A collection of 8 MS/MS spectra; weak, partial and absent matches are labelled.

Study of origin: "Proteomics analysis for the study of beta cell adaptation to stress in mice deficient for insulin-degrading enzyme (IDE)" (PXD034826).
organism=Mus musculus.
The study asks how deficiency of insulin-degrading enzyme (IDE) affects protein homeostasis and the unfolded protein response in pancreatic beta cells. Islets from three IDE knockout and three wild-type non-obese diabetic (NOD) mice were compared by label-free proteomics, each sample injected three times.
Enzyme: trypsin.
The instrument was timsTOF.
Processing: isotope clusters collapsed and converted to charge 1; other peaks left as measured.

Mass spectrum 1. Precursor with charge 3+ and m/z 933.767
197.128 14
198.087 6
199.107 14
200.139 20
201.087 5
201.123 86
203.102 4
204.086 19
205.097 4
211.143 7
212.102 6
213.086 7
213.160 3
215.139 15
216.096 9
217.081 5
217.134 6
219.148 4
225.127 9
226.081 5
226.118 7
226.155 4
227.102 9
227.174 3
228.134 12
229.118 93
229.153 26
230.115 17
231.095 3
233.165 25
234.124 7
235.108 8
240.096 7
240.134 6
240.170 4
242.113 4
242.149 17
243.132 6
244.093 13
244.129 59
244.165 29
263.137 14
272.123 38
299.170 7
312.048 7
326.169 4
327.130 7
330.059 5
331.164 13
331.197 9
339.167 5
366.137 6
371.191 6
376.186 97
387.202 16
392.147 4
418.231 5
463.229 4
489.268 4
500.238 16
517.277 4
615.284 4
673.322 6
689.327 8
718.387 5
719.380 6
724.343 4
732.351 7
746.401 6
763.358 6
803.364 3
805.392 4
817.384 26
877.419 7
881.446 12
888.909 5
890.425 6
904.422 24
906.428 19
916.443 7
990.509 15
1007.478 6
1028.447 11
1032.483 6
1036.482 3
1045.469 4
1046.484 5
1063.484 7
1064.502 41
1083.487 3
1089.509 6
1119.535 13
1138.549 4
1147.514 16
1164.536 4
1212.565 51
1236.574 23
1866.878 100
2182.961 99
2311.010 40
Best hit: DLFLQGAYDTISQNFGTC[+57.0215]QSLSSPK and a sodium ion in place of a proton (+21.982 Da), position not fixed by the fragments
Confidence: 0.90
Organism: Mus musculus
Measured neutral mass: 2798.279 Da
What each peak is:
197.128,internal-TI-H2O
198.087,internal-SQ-H2O
201.123,a2
205.097,internal-FG
215.139,internal-TI
216.096,internal-SQ
226.155,y2-H2O
229.118,b2
235.108,internal-AY
242.149,internal-LQ
244.165,y2
272.123,internal-SSP
299.170,internal-LQG
331.197,y3
376.186,b3
418.231,y4
489.268,b4
746.401,y7
890.425,b8-H2O
906.428,y8
1007.478,y9
1028.447,b9-NH3
1045.469,b9
1046.484,y10-H2O
1063.484,y19++
1064.502,y10
1083.487,y20-NH3++
1147.514,y21-NH3++
1212.565,y22++
2182.961,y20
2311.010,y21

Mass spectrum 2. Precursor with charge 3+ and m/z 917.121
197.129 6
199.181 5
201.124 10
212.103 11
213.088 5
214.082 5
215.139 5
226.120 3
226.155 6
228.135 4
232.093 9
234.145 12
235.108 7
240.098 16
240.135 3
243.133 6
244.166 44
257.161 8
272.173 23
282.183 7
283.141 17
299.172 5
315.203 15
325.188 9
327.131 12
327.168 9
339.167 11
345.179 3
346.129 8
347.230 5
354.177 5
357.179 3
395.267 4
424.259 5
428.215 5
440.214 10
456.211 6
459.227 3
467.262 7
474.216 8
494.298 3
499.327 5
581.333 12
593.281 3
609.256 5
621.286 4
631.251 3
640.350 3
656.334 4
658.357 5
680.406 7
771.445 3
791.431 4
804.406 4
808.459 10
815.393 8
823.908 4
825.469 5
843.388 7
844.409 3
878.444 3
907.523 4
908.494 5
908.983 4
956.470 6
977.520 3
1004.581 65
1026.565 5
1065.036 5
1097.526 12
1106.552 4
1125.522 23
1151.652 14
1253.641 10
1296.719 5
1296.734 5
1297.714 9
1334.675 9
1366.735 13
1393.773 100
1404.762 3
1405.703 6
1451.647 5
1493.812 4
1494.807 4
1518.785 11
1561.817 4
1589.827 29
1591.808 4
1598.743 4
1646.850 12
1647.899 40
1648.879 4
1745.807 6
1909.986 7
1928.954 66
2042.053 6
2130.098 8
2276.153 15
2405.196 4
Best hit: SGSLEFSIPGQPNDFFPVQVSFISK and a sodium ion in place of a proton (+21.982 Da), position not fixed by the fragments
Confidence: 0.90
Organism: Mus musculus
Measured neutral mass: 2748.341 Da
What each peak is:
214.082,b3-H2O
232.093,b3
234.145,y2
283.141,internal-PGQ
325.188,internal-PVQ
327.168,b4-H2O
345.179,b4
347.230,y3
424.259,internal-PVQV
456.211,b5-H2O
474.216,b5
494.298,y4
581.333,y5
621.286,b6
631.251,internal-PGQPND[+21.9819]
658.357,internal-PVQVSF
680.406,y6
791.431,y7-NH3
808.459,y7
815.393,y14-NH3++
823.908,y14++
907.523,y8
956.470,y17-NH3++
1004.581,y9
1065.036,y19++
1151.652,y10
1451.647,b14
1646.850,y14
1745.807,b16
1928.954,y17
2042.053,y18
2276.153,y20
2405.196,y21

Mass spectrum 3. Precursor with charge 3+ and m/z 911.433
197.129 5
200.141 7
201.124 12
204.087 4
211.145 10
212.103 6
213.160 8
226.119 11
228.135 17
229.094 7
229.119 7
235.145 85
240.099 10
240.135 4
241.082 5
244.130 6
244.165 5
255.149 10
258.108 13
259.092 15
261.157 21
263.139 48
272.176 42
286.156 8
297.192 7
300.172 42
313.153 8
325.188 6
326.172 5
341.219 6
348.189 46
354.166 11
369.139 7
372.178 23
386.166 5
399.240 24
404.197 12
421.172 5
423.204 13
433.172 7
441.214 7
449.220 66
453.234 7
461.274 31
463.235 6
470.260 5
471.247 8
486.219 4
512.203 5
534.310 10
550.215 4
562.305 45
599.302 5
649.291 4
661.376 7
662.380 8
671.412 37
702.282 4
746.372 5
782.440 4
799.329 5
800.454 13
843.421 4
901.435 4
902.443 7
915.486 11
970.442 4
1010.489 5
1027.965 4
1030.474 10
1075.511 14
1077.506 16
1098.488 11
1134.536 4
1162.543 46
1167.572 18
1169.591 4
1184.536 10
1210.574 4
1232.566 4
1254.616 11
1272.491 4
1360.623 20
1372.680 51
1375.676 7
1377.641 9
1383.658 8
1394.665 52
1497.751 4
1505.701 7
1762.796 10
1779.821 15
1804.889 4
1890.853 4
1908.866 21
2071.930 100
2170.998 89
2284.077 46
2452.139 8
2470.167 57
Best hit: YVWLVYEQEQPLSC[+57.0215]DEPILSNK with a sodium ion in place of a proton (+21.982 Da) (unlocalised)
Confidence: 0.90
Organism: Mus musculus
Measured neutral mass: 2731.277 Da
What each peak is:
201.124,internal-LS
211.145,internal-PL
213.160,internal-LV
226.119,internal-QP
235.145,a2
240.099,internal-EQ-H2O
244.130,y2-NH3
258.108,internal-EQ
261.157,y2
263.139,b2
272.176,internal-WL-CO
286.156,internal-VW
300.172,internal-WL
348.189,y3
399.240,internal-VWL
421.172,internal-YEQ
449.220,b3
461.274,y4
534.310,a4
562.305,b4
661.376,b5
671.412,y6
702.282,internal-PLSC[+57.0215]DE
782.440,y7-H2O
800.454,y7
915.486,y8
1027.965,y17-NH3++
1075.511,y9
1162.543,y10
1232.566,b9
1360.623,b10
1372.680,y12
1762.796,y15-NH3
1779.821,y15
1890.853,y16-H2O
1908.866,y16
2071.930,y17
2170.998,y18
2284.077,y19
2452.139,y20-H2O
2470.167,y20

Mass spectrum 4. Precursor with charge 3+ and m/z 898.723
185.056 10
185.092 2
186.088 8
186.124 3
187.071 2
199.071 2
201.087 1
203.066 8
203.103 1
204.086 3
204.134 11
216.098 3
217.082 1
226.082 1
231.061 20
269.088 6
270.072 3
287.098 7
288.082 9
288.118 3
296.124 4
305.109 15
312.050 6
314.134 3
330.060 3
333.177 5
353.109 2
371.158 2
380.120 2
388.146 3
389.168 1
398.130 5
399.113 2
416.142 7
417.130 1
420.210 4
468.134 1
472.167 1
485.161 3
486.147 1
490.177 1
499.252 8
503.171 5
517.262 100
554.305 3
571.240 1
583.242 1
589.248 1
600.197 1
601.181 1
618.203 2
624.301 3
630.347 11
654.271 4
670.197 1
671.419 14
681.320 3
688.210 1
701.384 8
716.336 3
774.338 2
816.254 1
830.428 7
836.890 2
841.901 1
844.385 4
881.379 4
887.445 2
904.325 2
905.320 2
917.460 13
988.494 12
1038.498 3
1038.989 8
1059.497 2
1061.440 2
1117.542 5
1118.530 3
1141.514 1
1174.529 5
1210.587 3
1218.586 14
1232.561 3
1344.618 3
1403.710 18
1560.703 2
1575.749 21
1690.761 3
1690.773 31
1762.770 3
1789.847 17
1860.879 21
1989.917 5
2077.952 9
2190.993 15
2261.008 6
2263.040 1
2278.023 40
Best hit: DDGQSDSQ[+0.9840]AVDGDGKTEASEALPSEGK
Confidence: 0.65
Could also be: DDGQSDSQAVDGDGKTEASEALPSEGK picked at isotope +1 [0.30]
Organism: Mus musculus
Measured neutral mass: 2693.147 Da
What each peak is under the best match:
185.092,internal-PS
186.088,internal-GQ
186.124,y2-H2O
187.071,internal-EG
199.071,internal-SQ[+0.9840]-H2O
201.087,internal-Q[+0.9840]A
203.066,a2
204.134,y2
216.098,internal-QS
217.082,internal-SQ[+0.9840]
231.061,b2
270.072,b3-H2O
288.082,b3
288.118,internal-SQ[+0.9840]A
296.124,internal-PSE-H2O
314.134,internal-PSE
333.177,y3
371.158,internal-PSEG
388.146,a4
389.168,internal-TEAS
398.130,b4-H2O
399.113,b4-NH3
416.142,b4
420.210,y4
485.161,b5-H2O
486.147,b5-NH3
499.252,y5-H2O
503.171,b5
517.262,y5
600.197,b6-H2O
601.181,b6-NH3
618.203,b6
630.347,y6
688.210,b7-NH3
701.384,y7
830.428,y8
836.890,y17-H2O++
905.320,b9
917.460,y9
988.494,y10
1038.989,y21++
1117.542,y11
1218.586,y12
1232.561,y25++
1403.710,y14
1575.749,y16
1690.773,y17
1789.847,y18
1860.879,y19
1989.917,y20
2261.008,y23-H2O

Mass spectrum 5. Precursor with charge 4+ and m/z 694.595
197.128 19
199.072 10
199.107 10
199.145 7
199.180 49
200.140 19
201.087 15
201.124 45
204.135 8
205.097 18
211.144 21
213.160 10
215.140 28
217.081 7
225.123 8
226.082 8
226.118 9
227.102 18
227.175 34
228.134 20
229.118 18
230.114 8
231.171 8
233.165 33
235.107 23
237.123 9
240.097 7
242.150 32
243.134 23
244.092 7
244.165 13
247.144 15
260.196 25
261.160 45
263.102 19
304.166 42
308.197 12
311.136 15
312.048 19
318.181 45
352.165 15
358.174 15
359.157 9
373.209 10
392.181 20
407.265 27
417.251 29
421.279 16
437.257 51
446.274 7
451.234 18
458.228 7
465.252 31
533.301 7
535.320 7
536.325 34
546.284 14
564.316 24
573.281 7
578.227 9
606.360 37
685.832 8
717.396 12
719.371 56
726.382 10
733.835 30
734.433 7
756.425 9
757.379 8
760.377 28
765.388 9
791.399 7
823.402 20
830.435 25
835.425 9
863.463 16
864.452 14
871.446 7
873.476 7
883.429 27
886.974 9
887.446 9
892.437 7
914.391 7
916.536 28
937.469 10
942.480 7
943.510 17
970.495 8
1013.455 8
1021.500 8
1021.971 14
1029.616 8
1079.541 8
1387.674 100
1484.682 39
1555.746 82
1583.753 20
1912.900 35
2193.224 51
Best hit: GQLTIDQVFPYPSVLSEEQAQFLK + a calcium ion in place of two protons (+37.947 Da) (site open)
Confidence: 0.40
Could also be: other [0.60]
Measured neutral mass: 2774.351 Da
What each peak is:
204.135,y3++
260.196,y2
407.265,y3
535.320,y4
606.360,y5
717.396,y6-NH3
734.433,y6
863.463,y7
1079.541,y9
1484.682,b13
1555.746,a14
1583.753,b14
1912.900,b17

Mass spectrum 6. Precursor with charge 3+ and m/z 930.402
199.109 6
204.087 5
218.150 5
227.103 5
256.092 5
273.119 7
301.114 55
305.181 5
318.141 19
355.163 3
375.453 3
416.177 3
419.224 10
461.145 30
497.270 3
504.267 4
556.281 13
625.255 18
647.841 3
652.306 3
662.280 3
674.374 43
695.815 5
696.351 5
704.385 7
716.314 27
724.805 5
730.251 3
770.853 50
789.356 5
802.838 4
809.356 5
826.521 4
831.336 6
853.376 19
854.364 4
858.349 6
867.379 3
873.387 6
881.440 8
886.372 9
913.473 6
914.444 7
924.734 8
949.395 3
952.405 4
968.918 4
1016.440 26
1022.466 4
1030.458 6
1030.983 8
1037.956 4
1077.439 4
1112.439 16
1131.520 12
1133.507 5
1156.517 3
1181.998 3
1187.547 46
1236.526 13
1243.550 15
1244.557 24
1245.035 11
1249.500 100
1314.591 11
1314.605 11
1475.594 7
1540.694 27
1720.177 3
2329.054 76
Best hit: [+57.0215]-DQC[+57.0215]PGDRPEHPEAGGIYHC[+57.0215]HNSAK
Confidence: 0.70
Could also be: other [0.30]
Measured neutral mass: 2788.184 Da
What each peak is:
199.109,internal-PE-CO
218.150,y2
227.103,internal-PE
273.119,a2
301.114,b2
305.181,y3
355.163,internal-PEAG
419.224,y4
461.145,b3
556.281,y5
625.255,b10++
652.306,internal-PGDRPE
716.314,y6
730.251,b6
770.853,y14++
853.376,y7
924.734,precursor-NH3+++
968.918,b17++
1016.440,y8
1112.439,b9
1156.517,y21-NH3++
1236.526,y22-NH3++
1243.550,y11
1245.035,y22++
1249.500,b10
1314.605,y12
1475.594,b12
1540.694,y14
2329.054,y21

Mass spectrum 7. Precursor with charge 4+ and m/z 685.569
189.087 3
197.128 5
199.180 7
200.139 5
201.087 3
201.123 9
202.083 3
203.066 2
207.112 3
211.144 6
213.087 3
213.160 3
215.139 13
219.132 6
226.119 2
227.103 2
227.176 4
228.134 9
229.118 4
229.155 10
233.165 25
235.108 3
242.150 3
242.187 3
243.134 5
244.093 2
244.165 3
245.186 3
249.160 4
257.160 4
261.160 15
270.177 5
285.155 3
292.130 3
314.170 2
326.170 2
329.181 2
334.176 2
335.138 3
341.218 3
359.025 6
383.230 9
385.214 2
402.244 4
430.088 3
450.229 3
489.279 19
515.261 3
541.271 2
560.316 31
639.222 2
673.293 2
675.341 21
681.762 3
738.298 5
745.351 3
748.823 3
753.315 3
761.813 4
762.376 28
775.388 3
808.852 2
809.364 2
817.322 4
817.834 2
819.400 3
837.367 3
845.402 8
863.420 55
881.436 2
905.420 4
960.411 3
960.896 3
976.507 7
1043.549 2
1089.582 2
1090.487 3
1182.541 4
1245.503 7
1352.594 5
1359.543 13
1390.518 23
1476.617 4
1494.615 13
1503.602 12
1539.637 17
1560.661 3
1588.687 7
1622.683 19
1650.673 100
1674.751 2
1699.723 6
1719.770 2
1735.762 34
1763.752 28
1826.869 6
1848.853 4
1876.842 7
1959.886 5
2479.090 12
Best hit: FLLYTNENPDNYQLITSDASNIR plus a calcium ion in place of two protons (+37.947 Da), site not determined
Confidence: 0.90
Measured neutral mass: 2738.247 Da
What each peak is:
189.087,internal-TS
197.128,internal-IT-H2O
199.180,internal-LL-CO
200.139,internal-NI-CO
202.083,internal-SN
203.066,internal-SD
215.139,internal-IT
227.176,internal-LL
228.134,internal-NI
233.165,a2
242.150,internal-QL
244.093,internal-NE
261.160,b2
292.130,internal-YQ
385.214,y3-NH3
402.244,y3
489.279,y4
560.316,y5
675.341,y6
745.351,y7-NH3
762.376,y7
845.402,y8-H2O
863.420,y8
881.436,b7
976.507,y9
1089.582,y10
1245.503,b10
1359.543,b11
1622.683,a13
1650.673,b13
1735.762,a14
1763.752,b14
1848.853,a15
1876.842,b15
1959.886,b16-H2O
2479.090,y21

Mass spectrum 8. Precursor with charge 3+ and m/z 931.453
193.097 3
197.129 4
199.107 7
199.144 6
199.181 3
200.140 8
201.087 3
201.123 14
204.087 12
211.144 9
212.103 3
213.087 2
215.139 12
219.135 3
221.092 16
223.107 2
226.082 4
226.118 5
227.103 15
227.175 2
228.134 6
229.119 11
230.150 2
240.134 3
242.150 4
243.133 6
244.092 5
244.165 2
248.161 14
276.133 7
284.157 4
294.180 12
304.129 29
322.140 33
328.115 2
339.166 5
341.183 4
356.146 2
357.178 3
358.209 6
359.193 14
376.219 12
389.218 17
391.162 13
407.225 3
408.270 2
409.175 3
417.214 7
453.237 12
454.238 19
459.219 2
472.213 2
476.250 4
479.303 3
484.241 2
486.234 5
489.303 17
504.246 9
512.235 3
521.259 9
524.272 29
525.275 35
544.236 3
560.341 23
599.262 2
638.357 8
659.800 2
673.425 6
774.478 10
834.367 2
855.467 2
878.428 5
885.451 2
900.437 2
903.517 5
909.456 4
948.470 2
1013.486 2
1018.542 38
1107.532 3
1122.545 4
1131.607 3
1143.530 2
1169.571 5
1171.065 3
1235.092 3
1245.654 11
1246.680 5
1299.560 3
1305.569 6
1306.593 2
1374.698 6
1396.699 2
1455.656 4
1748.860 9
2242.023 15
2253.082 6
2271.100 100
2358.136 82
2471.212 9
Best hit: YGTISPEEGVSYLENLDETIALQTK with a sodium ion in place of a proton (+21.982 Da) (unlocalised)
Confidence: 0.90
Organism: Mus musculus
Measured neutral mass: 2791.337 Da
What each peak is:
193.097,a2
197.129,internal-TI-H2O
199.107,internal-PE-CO
200.140,internal-NL-CO
201.123,internal-IS
215.139,internal-TI
221.092,b2
226.082,internal-EN-H2O
227.103,internal-PE
228.134,internal-NL
229.119,internal-LD
230.150,y2-H2O
242.150,internal-LQ
243.133,internal-LE
244.092,internal-EN
248.161,y2
304.129,b3-H2O
322.140,b3
339.166,internal-LEN-H2O
357.178,internal-LEN
358.209,y3-H2O
359.193,y3-NH3
376.219,y3
417.214,b4-H2O
489.303,y4
504.246,b5-H2O
560.341,y5
673.425,y6
774.478,y7
903.517,y8
1018.542,y9
1171.065,y21-NH3++
1305.569,b12
1374.698,y12
2253.082,y20-H2O
2271.100,y20
2358.136,y21
2471.212,y22